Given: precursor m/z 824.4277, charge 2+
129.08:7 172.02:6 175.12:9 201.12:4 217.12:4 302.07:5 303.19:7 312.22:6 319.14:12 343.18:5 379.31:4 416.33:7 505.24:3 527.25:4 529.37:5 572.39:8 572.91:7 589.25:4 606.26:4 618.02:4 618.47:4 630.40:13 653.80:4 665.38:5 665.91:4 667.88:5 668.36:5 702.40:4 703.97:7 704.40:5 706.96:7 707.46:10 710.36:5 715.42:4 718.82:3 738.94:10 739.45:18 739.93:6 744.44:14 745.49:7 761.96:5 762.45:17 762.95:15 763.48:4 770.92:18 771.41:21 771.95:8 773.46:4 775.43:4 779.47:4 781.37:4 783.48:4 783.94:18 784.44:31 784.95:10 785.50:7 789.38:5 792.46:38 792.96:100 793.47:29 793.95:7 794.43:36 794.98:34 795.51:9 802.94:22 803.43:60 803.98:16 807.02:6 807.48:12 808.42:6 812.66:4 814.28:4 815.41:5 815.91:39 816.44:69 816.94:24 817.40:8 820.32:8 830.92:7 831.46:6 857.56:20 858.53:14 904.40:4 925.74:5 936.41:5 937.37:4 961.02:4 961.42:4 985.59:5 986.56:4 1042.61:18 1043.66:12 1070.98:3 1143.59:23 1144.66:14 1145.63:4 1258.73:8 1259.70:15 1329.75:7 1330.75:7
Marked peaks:
175.12	y1
303.19	y2
416.33	y3
529.37	y4
630.40	y5
744.44	y6
857.56	y7
985.59	y8
1042.61	y9
1143.59	y10
1258.73	y11
1329.75	y12
738.94	y13^2
172.02	b1
319.14	b2
505.24	b4
606.26	b5
904.40	b8
302.07	b2-NH3
589.25	b5-NH3
773.46	b7-H2O
745.49	y6 M+1
858.53	y7 M+1
986.56	y8 M+1
1043.66	y9 M+1
1144.66	y10 M+1
Best candidate: [Carbamyl]-QM[Oxidation]ADTGKLNTLLQR (90%)
Mods: carbamylation on the N-terminus and oxidation on M2 | Calculated monoisotopic mass: 1646.8410 Da | Precursor mass error: -0.1 ppm | Protein: Heterogeneous nuclear ribonucleoprotein U (HNRNPU, Q00839) | Protein positions: 545-558 | Measured neutral mass: 1646.841 Da | Residues whose order the peaks leave open: none

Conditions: Sample: Homo sapiens. Enzymatic digestion was performed using trypsin. These are HCD spectra acquired on Orbitrap Fusion Lumos. Fragments were measured at unit resolution, so match them within 0.5 m/z.